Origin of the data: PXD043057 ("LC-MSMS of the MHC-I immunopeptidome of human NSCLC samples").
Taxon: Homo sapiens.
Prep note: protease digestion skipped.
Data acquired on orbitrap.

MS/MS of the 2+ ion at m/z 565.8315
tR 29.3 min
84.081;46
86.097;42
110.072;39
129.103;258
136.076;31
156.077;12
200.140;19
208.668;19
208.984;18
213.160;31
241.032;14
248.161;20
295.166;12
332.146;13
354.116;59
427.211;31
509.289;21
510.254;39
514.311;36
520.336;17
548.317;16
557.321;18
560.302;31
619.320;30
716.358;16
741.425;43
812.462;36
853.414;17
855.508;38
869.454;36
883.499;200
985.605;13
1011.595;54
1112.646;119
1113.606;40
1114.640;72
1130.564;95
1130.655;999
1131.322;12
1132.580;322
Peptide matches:
- KRLDLDAAKT	90%
Chemical formula: C48H87N15O16 | Precursor error: +2.6 ppm | Species: Homo sapiens | Order taken from the database: K1-D6
Assignments:
  1130.655 p
  883.499 b8
  1011.595 b9
  84.081 Imm-K-NH3
  741.425 b6
  86.097 Imm-L/I
  855.508 a8
  812.462 b7
  248.161 y2
  557.321 p-NH3++